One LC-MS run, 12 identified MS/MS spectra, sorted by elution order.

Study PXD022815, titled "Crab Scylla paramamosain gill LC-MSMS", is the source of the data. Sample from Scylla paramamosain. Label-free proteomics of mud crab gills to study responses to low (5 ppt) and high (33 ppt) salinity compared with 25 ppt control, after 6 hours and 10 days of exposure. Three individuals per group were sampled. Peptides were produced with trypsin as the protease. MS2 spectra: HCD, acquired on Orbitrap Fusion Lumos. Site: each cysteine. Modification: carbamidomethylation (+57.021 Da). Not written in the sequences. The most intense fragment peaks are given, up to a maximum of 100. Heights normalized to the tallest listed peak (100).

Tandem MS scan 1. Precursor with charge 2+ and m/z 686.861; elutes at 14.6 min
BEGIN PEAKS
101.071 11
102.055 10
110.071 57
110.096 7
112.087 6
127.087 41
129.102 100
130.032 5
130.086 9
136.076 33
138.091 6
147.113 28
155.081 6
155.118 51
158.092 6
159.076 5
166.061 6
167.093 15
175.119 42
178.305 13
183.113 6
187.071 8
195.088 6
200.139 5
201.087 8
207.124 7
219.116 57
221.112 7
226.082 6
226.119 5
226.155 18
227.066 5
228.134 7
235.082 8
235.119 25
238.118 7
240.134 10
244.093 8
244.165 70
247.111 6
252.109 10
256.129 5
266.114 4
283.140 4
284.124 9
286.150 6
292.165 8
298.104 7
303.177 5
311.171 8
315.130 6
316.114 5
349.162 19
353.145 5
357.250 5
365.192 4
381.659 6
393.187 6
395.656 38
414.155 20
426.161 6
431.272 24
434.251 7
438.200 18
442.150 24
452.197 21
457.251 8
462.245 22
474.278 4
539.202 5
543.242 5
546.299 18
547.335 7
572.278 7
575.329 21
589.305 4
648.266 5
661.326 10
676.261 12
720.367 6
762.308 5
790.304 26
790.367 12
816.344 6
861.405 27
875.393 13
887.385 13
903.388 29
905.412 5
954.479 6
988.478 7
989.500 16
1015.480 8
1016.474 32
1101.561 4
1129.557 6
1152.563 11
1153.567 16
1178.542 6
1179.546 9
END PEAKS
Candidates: {"SCGHPHNLLLPK": "99%"}
Assigned peaks:
* 110.071 = imm. H
* 129.102 = y1-H2O
* 130.086 = y1-NH3
* 147.113 = y1
* 226.155 = y2-H2O
* 244.165 = y2
* 349.162 = PHN internal
* 357.250 = y3
* 365.192 = HNL internal
* 395.656 = b7++
* 414.155 = a4
* 442.150 = b4
* 452.197 = b8++
* 462.245 = PHNL internal
* 539.202 = b5
* 575.329 = PHNLL internal
* 648.266 = a6
* 676.261 = b6
* 762.308 = a7
* 790.304 = b7
* 875.393 = a8
* 903.388 = b8
* 988.478 = a9
* 1016.474 = b9
* 1101.561 = a10
* 1129.557 = b10

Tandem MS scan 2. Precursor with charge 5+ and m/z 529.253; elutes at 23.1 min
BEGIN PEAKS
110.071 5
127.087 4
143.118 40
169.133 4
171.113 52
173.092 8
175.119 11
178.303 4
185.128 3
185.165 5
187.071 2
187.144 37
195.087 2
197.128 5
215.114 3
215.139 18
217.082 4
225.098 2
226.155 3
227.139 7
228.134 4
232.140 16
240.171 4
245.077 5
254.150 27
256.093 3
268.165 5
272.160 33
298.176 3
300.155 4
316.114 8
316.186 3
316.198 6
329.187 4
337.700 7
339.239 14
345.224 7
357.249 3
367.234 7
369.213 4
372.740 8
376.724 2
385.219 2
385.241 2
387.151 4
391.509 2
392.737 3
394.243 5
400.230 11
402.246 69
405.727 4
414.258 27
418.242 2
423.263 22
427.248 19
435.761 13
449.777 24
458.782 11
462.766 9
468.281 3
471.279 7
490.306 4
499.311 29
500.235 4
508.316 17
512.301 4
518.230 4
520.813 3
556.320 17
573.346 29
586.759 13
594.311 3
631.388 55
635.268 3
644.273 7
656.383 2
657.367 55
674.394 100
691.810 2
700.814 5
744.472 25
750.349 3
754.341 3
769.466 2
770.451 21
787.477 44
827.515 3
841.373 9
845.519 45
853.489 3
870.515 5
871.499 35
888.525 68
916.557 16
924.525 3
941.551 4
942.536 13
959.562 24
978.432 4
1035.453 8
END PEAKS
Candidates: {"LADEAVASGSELVLDHGHSCGHPQR": "90%"}
Assigned peaks:
* 110.071 = imm. H
* 175.119 = y1
* 185.128 = b2
* 272.160 = a3
* 300.155 = b3
* 391.509 = y10+++
* 400.230 = y3
* 500.235 = b5
* 518.230 = y9++
* 586.759 = y10++
* 594.311 = y5
* 635.268 = y11-H2O++
* 644.273 = y11++
* 691.810 = y12-H2O++
* 700.814 = y12++
* 750.349 = y13++
* 754.341 = y6
* 841.373 = y7
* 978.432 = y8
* 1035.453 = y9

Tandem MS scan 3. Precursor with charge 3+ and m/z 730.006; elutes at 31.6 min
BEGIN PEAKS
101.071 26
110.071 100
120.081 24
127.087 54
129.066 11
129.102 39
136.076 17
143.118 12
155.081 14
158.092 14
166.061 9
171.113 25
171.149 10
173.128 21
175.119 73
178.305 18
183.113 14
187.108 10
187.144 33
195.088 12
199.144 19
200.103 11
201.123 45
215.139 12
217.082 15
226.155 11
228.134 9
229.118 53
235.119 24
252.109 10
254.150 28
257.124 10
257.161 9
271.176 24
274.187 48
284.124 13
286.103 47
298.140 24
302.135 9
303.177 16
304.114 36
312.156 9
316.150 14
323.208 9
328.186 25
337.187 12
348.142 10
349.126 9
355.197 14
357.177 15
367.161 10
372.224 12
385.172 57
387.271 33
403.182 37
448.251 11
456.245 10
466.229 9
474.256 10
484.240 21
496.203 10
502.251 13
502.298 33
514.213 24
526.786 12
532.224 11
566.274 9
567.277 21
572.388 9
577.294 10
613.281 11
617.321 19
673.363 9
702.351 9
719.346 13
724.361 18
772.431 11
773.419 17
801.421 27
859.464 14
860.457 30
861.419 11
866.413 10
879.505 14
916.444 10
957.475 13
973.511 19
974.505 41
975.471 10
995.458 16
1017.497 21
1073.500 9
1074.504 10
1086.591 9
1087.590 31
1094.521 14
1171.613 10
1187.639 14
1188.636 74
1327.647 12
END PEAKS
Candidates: {"QQCNEQGNVITDGAGNLDVR": "90%"}
Assigned peaks:
* 101.071 = a1
* 158.092 = y1-NH3
* 175.119 = y1
* 257.124 = b2
* 257.161 = y2-NH3
* 274.187 = y2
* 337.187 = y6++
* 502.298 = y4
* 673.363 = y6
* 801.421 = y8
* 916.444 = y9
* 1017.497 = y10

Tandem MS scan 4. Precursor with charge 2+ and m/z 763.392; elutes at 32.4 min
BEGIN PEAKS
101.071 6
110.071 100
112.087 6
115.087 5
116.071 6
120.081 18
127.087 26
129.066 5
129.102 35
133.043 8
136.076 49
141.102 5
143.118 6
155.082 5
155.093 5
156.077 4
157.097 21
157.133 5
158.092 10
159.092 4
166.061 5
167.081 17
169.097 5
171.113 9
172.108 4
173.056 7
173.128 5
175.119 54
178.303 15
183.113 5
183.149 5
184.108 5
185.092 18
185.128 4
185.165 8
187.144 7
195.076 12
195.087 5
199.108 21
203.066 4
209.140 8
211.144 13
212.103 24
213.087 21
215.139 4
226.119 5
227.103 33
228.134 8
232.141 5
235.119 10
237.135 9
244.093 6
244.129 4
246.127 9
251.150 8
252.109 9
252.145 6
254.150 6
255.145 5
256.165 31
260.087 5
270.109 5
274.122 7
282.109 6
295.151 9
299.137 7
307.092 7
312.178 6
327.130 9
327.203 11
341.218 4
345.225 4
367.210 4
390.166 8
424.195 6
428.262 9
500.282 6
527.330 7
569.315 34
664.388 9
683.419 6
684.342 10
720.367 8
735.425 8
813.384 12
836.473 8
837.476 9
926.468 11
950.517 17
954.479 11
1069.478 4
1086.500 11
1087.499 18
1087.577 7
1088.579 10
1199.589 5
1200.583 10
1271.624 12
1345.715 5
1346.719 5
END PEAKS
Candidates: {"GVVALCLEDGSIHR": "99%"}
Assigned peaks:
* 110.071 = imm. H
* 112.087 = imm. R-NH3
* 129.102 = a2
* 133.043 = imm. C(cam)
* 157.097 = b2
* 158.092 = y1-NH3
* 175.119 = y1
* 256.165 = b3
* 260.087 = DGS internal
* 295.151 = y2-NH3
* 312.178 = y2
* 327.203 = b4
* 569.315 = y5
* 684.342 = y6
* 813.384 = y7
* 926.468 = y8
* 1069.478 = y9-NH3
* 1086.500 = y9
* 1199.589 = y10

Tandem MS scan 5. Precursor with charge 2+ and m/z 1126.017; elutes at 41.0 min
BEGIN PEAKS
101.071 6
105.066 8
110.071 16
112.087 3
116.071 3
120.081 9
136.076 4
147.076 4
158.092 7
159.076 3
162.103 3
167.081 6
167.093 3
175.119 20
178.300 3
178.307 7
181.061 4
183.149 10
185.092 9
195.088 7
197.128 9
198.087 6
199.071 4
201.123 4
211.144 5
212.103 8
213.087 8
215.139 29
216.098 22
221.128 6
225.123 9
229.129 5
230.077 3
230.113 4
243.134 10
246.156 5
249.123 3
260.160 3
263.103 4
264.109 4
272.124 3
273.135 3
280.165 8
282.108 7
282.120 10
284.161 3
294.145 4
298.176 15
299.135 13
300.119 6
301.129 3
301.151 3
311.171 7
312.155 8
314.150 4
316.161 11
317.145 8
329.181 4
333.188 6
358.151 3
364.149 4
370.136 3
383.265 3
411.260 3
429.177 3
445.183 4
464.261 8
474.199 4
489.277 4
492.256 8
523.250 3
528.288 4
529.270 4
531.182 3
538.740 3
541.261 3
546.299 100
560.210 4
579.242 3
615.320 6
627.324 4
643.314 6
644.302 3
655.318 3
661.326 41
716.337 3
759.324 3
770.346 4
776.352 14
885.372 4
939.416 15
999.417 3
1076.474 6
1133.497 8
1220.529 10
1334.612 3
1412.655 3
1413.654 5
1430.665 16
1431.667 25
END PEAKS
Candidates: {"ELSQTFDPLSGHYDDGGVSAR": "99%"}
Assigned peaks:
* 101.071 = imm. Q
* 110.071 = imm. H
* 112.087 = imm. R-NH3
* 120.081 = imm. F
* 136.076 = imm. Y
* 158.092 = y1-NH3
* 159.076 = SA internal
* 167.093 = GH-CO internal
* 175.119 = y1
* 183.149 = PL-CO internal
* 185.092 = DP-CO internal
* 195.088 = GH internal
* 198.087 = SQ-H2O internal
* 201.123 = LS internal
* 211.144 = PL internal
* 212.103 = QT-H2O internal
* 213.087 = DP internal
* 215.139 = a2
* 216.098 = SQ internal
* 221.128 = TF-CO internal
* 225.123 = b2-H2O
* 229.129 = y2-NH3
* 230.077 = DGG internal
* 230.113 = QT internal
* 243.134 = b2
* 246.156 = y2
* 249.123 = TF internal
* 263.103 = FD internal
* 264.109 = SGH-H2O internal
* 273.135 = HY-CO internal
* 280.165 = PLS-H2O internal
* 282.120 = SGH internal
* 298.176 = PLS internal
* 299.135 = SQT-H2O internal
* 301.129 = HY internal
* 301.151 = GGVS internal
* 311.171 = LSQ-H2O internal
* 312.155 = b3-H2O
* 316.161 = y3-NH3
* 317.145 = SQT internal
* 329.181 = LSQ internal
* 333.188 = y3
* 358.151 = GHY internal
* 364.149 = TFD internal
* 445.183 = SGHY internal
* 489.277 = y5
* 492.256 = PLSGH internal
* 528.288 = y6-H2O
* 529.270 = y6-NH3
* 531.182 = HYDD internal
* 538.740 = y10++
* 541.261 = b5-H2O
* 546.299 = y6
* 643.314 = y7-H2O
* 644.302 = y7-NH3
* 655.318 = PLSGHY internal
* 661.326 = y7
* 759.324 = y8-NH3
* 776.352 = y8
* 939.416 = y9
* 1076.474 = y10
* 1133.497 = y11
* 1220.529 = y12
* 1412.655 = y14-H2O
* 1413.654 = y14-H2O 13C
* 1430.665 = y14
* 1431.667 = y14 13C

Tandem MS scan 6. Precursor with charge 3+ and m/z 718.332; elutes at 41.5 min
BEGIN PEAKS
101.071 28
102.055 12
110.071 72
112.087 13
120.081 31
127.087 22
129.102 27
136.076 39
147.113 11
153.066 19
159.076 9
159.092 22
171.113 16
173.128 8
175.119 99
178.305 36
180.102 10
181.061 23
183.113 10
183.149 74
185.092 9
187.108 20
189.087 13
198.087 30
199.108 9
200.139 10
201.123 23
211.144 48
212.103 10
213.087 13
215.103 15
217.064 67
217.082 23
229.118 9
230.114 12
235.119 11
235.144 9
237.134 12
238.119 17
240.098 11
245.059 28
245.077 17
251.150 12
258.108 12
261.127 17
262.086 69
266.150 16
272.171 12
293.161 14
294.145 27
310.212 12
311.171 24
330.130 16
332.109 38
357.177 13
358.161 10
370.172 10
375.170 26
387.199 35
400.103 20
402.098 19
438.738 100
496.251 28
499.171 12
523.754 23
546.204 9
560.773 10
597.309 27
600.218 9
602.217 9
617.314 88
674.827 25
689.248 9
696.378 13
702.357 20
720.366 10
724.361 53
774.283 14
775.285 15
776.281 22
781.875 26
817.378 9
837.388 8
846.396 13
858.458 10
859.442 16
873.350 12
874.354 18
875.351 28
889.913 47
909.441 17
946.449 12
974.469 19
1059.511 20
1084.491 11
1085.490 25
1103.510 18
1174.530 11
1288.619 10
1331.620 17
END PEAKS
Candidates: {"M(+15.99)NLSEDVDLEDYVARPDR": "99%"}
Assigned peaks:
* 102.055 = imm. E
* 112.087 = imm. R-NH3
* 136.076 = imm. Y
* 175.119 = y1
* 198.087 = b2-CH4SO
* 245.059 = b2-NH3
* 262.086 = b2
* 311.171 = b3-CH4SO
* 330.130 = DVD internal
* 332.109 = SED internal
* 358.161 = DLE internal
* 370.172 = y3-NH3
* 375.170 = b3
* 387.199 = y3
* 438.738 = y7++
* 496.251 = y8++
* 560.773 = y9++
* 597.309 = y5-NH3
* 617.314 = y10++
* 674.827 = y11++
* 689.248 = b6-NH3
* 696.378 = y6-NH3
* 724.361 = y12++
* 781.875 = y13++
* 837.388 = y14-H2O++
* 846.396 = y14++
* 858.458 = y7-H2O
* 859.442 = y7-NH3
* 889.913 = y15++
* 946.449 = y16++
* 974.469 = y8-NH3
* 1103.510 = y9-NH3
* 1331.620 = y11-NH3

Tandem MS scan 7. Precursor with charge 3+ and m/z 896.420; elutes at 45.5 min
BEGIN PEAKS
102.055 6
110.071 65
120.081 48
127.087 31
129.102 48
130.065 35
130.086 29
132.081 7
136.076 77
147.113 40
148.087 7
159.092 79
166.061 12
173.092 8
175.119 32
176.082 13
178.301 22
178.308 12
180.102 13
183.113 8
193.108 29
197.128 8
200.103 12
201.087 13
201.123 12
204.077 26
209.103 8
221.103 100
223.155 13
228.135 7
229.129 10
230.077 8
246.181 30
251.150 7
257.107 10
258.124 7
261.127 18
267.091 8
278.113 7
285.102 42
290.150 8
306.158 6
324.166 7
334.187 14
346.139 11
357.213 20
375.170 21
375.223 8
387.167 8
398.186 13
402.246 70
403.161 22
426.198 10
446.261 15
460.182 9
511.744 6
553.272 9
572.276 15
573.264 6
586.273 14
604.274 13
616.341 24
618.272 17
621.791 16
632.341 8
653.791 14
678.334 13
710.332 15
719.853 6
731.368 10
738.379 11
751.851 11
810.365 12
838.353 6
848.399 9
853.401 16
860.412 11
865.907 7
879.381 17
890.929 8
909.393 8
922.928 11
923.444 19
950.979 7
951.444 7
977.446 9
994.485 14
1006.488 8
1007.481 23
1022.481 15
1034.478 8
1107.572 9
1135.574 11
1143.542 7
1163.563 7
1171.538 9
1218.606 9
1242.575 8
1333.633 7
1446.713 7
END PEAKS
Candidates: {"M(+15.99)HIDENRWHAIM(+15.99)IDNFWAEVK": "99%"}
Assigned peaks:
* 102.055 = imm. E
* 110.071 = imm. H
* 120.081 = imm. F
* 129.102 = y1-H2O
* 130.086 = y1-NH3
* 147.113 = y1
* 159.092 = imm. W
* 221.103 = b2-CH4SO
* 246.181 = y2
* 257.107 = b4++
* 267.091 = b2-H2O
* 285.102 = b2
* 334.187 = b3-CH4SO
* 357.213 = y3-H2O
* 375.223 = y3
* 387.167 = WAE internal
* 398.186 = b3
* 446.261 = y4
* 586.273 = ENRW internal
* 618.272 = b9++
* 632.341 = y5
* 653.791 = b10++
* 710.332 = b11++
* 848.399 = b7-CH4SO
* 1034.478 = b8-CH4SO
* 1171.538 = b9-CH4SO
* 1242.575 = b10-CH4SO

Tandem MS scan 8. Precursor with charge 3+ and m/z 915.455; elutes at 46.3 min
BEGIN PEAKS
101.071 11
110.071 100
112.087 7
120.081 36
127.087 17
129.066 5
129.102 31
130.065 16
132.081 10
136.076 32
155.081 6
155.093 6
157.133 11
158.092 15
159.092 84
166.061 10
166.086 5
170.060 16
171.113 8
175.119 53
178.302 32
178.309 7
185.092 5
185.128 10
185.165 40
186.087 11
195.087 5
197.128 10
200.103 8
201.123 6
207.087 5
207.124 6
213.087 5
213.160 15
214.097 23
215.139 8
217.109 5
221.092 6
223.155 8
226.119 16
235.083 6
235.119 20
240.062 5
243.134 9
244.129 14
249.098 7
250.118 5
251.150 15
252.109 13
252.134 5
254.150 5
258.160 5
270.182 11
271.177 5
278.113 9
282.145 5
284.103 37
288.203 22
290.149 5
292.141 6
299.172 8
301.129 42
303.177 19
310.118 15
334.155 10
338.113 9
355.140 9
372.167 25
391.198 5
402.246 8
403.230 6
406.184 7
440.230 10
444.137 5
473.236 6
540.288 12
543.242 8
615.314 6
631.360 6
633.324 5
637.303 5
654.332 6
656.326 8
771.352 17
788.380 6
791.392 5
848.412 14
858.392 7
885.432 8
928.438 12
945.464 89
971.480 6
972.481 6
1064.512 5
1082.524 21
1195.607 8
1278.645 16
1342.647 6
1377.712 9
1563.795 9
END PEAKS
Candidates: {"WNAIELDKFWVM(+15.99)LHPGHNHLDR": "99%"}
Assigned peaks:
* 110.071 = imm. H
* 112.087 = imm. R-NH3
* 120.081 = imm. F
* 127.087 = PG-CO internal
* 155.081 = PG internal
* 157.133 = AI-CO internal
* 158.092 = y1-NH3
* 159.092 = imm. W
* 175.119 = y1
* 185.128 = AI internal
* 186.087 = NA internal
* 195.087 = GH internal
* 207.124 = HP-CO internal
* 215.139 = IE-CO internal
* 223.155 = LH-CO internal
* 235.119 = HP internal
* 243.134 = IE internal
* 244.129 = DK internal
* 251.150 = LH internal
* 252.109 = HN internal
* 284.103 = b2-NH3
* 290.149 = y2
* 292.141 = HPG internal
* 299.172 = NAI internal
* 301.129 = b2
* 334.155 = FW internal
* 355.140 = b3-NH3
* 372.167 = b3
* 391.198 = DKF internal
* 403.230 = y3
* 406.184 = PGHN internal
* 473.236 = y8++
* 540.288 = y4
* 543.242 = PGHNH internal
* 637.303 = y5-NH3
* 654.332 = y5
* 656.326 = PGHNHL internal
* 791.392 = y6
* 848.412 = y7
* 928.438 = y8-NH3
* 945.464 = y8
* 1064.512 = y9-H2O
* 1082.524 = y9
* 1195.607 = y10
* 1278.645 = y11-CH4SO
* 1342.647 = y11
* 1377.712 = y12-CH4SO
* 1563.795 = y13-CH4SO

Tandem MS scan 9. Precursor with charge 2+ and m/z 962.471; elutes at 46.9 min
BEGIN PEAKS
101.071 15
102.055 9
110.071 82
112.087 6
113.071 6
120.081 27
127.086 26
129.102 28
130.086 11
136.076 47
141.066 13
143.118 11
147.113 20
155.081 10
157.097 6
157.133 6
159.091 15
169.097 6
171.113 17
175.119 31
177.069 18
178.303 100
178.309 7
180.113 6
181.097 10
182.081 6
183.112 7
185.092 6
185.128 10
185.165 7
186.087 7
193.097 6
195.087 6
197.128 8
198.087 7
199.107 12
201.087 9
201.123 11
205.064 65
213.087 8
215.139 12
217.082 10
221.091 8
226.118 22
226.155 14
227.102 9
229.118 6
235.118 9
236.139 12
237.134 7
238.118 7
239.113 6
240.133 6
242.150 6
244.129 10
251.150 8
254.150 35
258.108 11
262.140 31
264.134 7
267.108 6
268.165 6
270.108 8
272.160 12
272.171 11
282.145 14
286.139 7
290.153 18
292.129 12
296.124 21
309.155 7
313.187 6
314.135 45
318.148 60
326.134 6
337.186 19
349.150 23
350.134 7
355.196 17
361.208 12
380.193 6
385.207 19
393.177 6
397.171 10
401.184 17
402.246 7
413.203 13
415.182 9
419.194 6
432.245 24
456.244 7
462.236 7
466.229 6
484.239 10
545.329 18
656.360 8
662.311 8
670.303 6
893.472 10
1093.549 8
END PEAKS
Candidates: {"M(+15.99)GLTPTDVAEGYQLAVDK": "99%"}
Assigned peaks:
* 101.071 = imm. Q
* 102.055 = imm. E
* 129.102 = y1-H2O
* 130.086 = y1-NH3
* 136.076 = imm. Y
* 141.066 = b2-CH4SO
* 147.113 = y1
* 177.069 = a2
* 205.064 = b2
* 244.129 = y2-H2O
* 254.150 = b3-CH4SO
* 258.108 = AEG internal
* 262.140 = y2
* 272.160 = GLT internal
* 286.139 = DVA internal
* 290.153 = a3
* 296.124 = PTD-H2O internal
* 313.187 = QLA internal
* 314.135 = PTD internal
* 318.148 = b3
* 349.150 = GYQ internal
* 350.134 = EGY internal
* 355.196 = b4-CH4SO
* 361.208 = y3
* 401.184 = b4-H2O
* 413.203 = PTDV internal
* 415.182 = TPTD internal
* 419.194 = b4
* 432.245 = y4
* 462.236 = GYQL internal
* 484.239 = PTDVA internal
* 545.329 = y5
* 656.360 = y6-NH3
* 893.472 = y8
* 1093.549 = y10

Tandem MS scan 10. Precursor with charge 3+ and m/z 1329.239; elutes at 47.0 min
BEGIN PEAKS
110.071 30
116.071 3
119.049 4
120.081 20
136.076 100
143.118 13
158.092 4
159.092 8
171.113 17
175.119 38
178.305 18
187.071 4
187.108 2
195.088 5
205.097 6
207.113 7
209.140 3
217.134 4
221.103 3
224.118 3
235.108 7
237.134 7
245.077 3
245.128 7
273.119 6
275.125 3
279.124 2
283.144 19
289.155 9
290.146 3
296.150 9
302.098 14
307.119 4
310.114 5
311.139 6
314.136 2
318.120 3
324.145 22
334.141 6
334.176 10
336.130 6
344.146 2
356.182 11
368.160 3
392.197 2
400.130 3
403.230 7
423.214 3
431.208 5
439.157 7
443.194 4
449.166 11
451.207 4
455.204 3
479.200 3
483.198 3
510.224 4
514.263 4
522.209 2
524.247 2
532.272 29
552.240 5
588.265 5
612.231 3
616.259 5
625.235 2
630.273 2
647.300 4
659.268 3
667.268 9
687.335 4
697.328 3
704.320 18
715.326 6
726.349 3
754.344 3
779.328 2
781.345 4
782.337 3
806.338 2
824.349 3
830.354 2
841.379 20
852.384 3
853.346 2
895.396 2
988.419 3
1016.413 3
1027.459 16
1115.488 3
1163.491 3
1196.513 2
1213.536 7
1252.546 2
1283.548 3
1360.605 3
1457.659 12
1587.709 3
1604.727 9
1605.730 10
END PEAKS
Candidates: {"VAYFGEDVGM(+15.99)NSHHVHWHM(+15.99)DFPFWWHGDEIDR": "98%"}
Assigned peaks:
* 110.071 = imm. H
* 120.081 = imm. F
* 136.076 = imm. Y
* 143.118 = a2
* 158.092 = y1-NH3
* 159.092 = imm. W
* 171.113 = b2
* 175.119 = y1
* 187.071 = GE internal
* 195.088 = HG internal
* 205.097 = FG internal
* 207.113 = AY-CO internal
* 209.140 = HV-CO internal
* 217.134 = FP-CO internal
* 235.108 = AY internal
* 237.134 = HV internal
* 245.077 = ED internal
* 245.128 = FP internal
* 273.119 = y2-NH3
* 275.125 = HH internal
* 283.144 = YF-CO internal
* 290.146 = y2
* 296.150 = HW-CO internal
* 302.098 = GED internal
* 310.114 = HGD internal
* 311.139 = YF internal
* 324.145 = HW internal
* 334.141 = FGE internal
* 334.176 = b3
* 344.146 = EDV internal
* 368.160 = YFG internal
* 392.197 = FPF internal
* 400.130 = HM(+15.99)D internal
* 403.230 = y3
* 423.214 = VHW internal
* 431.208 = PFW internal
* 439.157 = HGDE internal
* 449.166 = FGED internal
* 510.224 = WWH internal
* 514.263 = y4-H2O
* 532.272 = y4
* 630.273 = y5-NH3
* 647.300 = y5
* 704.320 = y6
* 754.344 = a7
* 782.337 = b7
* 824.349 = y7-NH3
* 841.379 = y7
* 1027.459 = y8
* 1196.513 = y9-NH3
* 1213.536 = y9
* 1360.605 = y10
* 1457.659 = y11
* 1587.709 = y12-NH3
* 1604.727 = y12
* 1605.730 = y12 13C

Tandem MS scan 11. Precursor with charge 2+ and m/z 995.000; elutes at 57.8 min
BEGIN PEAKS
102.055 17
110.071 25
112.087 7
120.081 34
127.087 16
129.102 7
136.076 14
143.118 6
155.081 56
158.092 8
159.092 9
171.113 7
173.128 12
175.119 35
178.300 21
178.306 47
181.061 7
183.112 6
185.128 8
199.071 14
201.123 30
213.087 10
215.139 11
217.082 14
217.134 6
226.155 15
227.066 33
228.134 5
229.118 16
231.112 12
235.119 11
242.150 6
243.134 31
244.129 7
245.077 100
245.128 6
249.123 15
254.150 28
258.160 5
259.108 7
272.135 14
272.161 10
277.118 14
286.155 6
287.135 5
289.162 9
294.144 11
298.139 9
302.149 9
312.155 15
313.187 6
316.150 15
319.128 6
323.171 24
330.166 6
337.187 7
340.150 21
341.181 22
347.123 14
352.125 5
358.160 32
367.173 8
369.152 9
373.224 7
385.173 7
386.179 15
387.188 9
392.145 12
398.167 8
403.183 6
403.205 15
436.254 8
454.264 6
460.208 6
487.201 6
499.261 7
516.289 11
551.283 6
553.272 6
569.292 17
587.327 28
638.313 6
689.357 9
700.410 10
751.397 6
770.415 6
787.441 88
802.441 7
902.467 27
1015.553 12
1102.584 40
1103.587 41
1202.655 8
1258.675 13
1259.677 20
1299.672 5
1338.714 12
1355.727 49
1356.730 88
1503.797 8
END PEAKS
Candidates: {"EDLEFPGVSIDSIALNNR": "99%"}
Assigned peaks:
* 102.055 = a1
* 112.087 = imm. R-NH3
* 120.081 = imm. F
* 127.087 = PG-CO internal
* 155.081 = PG internal
* 158.092 = y1-NH3
* 173.128 = SI-CO internal
* 175.119 = y1
* 183.112 = SI-H2O internal
* 185.128 = IA internal
* 201.123 = SI internal
* 215.139 = LE-CO internal
* 217.082 = a2
* 217.134 = FP-CO internal
* 227.066 = b2-H2O
* 228.134 = LN internal
* 229.118 = DL internal
* 243.134 = LE internal
* 244.129 = GVS internal
* 245.077 = b2
* 245.128 = FP internal
* 249.123 = EF-CO internal
* 254.150 = PGV internal
* 259.108 = EF-H2O internal
* 272.135 = y2-NH3
* 272.161 = SIA internal
* 277.118 = EF internal
* 289.162 = y2
* 298.139 = SID-H2O internal
* 302.149 = FPG internal
* 316.150 = SID internal
* 330.166 = a3
* 340.150 = b3-H2O
* 341.181 = PGVS internal
* 358.160 = b3
* 386.179 = y3-NH3
* 387.188 = DSIA internal
* 403.183 = SIDS internal
* 403.205 = y3
* 454.264 = PGVSI internal
* 487.201 = b4
* 499.261 = y4-NH3
* 516.289 = y4
* 569.292 = PGVSID internal
* 587.327 = y5
* 700.410 = y6
* 770.415 = y7-NH3
* 787.441 = y7
* 902.467 = y8
* 1015.553 = y9
* 1102.584 = y10
* 1103.587 = y10 13C
* 1258.675 = y12
* 1259.677 = y12 13C
* 1355.727 = y13

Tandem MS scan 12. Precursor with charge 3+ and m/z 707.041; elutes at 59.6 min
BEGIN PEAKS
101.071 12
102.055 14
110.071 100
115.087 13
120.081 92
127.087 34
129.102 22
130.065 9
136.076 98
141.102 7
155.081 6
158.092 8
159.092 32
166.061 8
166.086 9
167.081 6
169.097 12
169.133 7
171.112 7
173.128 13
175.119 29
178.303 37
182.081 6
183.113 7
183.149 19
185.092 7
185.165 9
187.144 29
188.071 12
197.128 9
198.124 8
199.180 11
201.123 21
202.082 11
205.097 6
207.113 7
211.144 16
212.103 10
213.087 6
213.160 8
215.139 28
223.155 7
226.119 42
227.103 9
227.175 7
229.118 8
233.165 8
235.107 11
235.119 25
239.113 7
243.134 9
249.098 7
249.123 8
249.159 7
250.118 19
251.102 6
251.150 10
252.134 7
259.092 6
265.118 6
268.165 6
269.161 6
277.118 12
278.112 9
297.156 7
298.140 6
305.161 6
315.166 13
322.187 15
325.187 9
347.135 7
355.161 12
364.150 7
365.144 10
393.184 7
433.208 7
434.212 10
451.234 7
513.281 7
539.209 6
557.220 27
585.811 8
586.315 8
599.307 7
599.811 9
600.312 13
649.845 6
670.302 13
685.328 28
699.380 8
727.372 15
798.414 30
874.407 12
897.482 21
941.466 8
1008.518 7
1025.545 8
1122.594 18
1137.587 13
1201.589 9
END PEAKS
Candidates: {"TLLPQESDIPQVISFEFR": "99%"}
Assigned peaks:
* 101.071 = imm. Q
* 102.055 = imm. E
* 120.081 = imm. F
* 158.092 = y1-NH3
* 175.119 = y1
* 187.144 = a2
* 197.128 = b2-H2O
* 215.139 = b2
* 226.119 = y3++
* 305.161 = y2-NH3
* 322.187 = y2
* 325.187 = PQV internal
* 355.161 = PQE internal
* 364.150 = SFE internal
* 451.234 = y3
* 557.220 = PQESD internal
* 670.302 = PQESDI internal
* 685.328 = y5
* 798.414 = y6
* 897.482 = y7
* 1008.518 = y8-NH3
* 1025.545 = y8
* 1122.594 = y9